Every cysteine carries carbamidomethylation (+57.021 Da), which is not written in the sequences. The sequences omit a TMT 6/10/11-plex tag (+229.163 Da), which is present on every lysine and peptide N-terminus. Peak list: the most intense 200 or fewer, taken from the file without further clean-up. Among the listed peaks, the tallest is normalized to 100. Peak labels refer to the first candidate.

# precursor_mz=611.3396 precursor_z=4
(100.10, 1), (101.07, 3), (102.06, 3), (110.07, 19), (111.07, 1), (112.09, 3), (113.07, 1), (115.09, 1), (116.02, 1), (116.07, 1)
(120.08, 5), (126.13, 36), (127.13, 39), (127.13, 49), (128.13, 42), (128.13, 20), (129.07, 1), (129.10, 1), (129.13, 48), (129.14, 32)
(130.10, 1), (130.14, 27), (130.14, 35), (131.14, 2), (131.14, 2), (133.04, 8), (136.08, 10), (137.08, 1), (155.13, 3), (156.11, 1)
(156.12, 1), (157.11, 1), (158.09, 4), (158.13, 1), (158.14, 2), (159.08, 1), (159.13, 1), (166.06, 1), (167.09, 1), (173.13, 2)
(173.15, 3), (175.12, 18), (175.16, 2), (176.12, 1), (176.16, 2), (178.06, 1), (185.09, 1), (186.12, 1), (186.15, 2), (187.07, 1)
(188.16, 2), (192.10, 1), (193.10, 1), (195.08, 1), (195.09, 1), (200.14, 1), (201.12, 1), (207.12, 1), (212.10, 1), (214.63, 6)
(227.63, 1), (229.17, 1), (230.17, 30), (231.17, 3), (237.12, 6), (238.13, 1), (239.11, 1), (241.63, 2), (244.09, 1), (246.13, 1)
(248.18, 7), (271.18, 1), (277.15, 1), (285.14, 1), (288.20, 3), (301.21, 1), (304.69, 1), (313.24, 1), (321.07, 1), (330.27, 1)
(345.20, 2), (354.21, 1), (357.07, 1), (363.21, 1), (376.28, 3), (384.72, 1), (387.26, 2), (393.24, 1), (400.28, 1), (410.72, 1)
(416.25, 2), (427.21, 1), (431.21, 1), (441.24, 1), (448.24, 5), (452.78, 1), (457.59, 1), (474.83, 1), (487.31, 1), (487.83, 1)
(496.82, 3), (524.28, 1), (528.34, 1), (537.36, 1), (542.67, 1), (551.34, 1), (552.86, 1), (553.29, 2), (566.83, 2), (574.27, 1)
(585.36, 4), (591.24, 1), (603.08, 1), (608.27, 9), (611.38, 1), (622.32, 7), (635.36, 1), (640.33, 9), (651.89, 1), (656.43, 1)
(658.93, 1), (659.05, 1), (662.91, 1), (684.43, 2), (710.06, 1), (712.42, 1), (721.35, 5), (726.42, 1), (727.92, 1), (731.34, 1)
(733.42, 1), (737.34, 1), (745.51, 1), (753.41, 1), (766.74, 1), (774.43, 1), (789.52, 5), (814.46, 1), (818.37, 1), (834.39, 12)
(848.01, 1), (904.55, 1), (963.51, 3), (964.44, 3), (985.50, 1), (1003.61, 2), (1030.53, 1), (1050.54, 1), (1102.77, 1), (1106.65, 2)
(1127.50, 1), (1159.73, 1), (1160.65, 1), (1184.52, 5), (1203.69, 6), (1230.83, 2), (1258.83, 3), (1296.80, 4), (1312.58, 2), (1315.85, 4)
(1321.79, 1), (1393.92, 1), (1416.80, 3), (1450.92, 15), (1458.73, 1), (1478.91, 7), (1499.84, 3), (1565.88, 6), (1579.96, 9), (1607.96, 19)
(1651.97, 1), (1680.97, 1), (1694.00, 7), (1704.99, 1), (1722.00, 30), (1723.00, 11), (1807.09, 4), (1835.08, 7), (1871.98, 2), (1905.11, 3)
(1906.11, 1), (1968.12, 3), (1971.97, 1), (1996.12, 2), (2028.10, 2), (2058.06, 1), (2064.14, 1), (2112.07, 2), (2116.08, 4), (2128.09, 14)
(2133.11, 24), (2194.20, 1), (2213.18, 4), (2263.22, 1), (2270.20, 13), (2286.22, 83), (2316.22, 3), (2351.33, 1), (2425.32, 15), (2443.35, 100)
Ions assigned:
mz,ion
101.07,Imm-Q
102.06,Imm-E
112.09,Imm-R-NH3
126.13,tag reporter
127.13,tag reporter
127.13,tag reporter
128.13,tag reporter
128.13,tag reporter
129.13,tag reporter
129.14,tag reporter
130.14,tag reporter
130.14,tag reporter
131.14,tag reporter
131.14,tag reporter
133.04,Imm-C(cam)
136.08,Imm-Y
137.08,Imm-Y isotope
157.11,y1-H2O
158.09,y1-NH3
175.12,y1
176.12,y1 isotope
230.17,cleaved tag
231.17,cleaved tag isotope
271.18,y2-NH3
288.20,y2
387.26,b2²⁺
416.25,b1
431.21,y3-NH3
448.24,y3
591.24,y4-NH3
608.27,y4
721.35,y5
745.51,a2
818.37,y6-NH3
964.44,y7
1102.77,a3
1127.50,y8
1184.52,y9
1230.83,a4
1258.83,b4
1312.58,y10
1315.85,b5
1450.92,a6
1478.91,b6
1579.96,a7
1607.96,b7
1694.00,a8
1704.99,b8-NH3
1722.00,b8
1723.00,b8 isotope
1807.09,a9
1835.08,b9
Candidates, best first:
* WKKQGYENLCCLR (high, 99%)
Monoisotopic mass: 2441.3280 Da | Error: +0.5 ppm | Source protein: Protein BUD31 homolog (BUD31, P41223) | Protein positions: 92-104 | Taxon: Homo sapiens | Neutral mass: 2441.329 Da | Order not shown by the fragments: none

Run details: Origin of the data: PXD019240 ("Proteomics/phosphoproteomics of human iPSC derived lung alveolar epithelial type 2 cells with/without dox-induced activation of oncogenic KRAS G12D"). Species of origin: Homo sapiens. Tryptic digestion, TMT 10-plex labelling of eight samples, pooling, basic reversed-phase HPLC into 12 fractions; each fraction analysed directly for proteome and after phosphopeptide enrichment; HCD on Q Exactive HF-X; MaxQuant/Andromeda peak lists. The sample: strain: iPSC line with NKX2-1 GFP and SFTPC tdTomato reporters; material: iPSC-derived alveolar epithelial type 2 cells; genotype: doxycycline-inducible KRAS G12D in AAVS1; extract: whole proteome; tmt mix: doxycycline vs vehicle. The enzyme used for digestion was trypsin. MS/MS acquired on Q Exactive HF-X. The peak lists were processed by MaxQuant, which moves fragments of known charge to their 1+ m/z.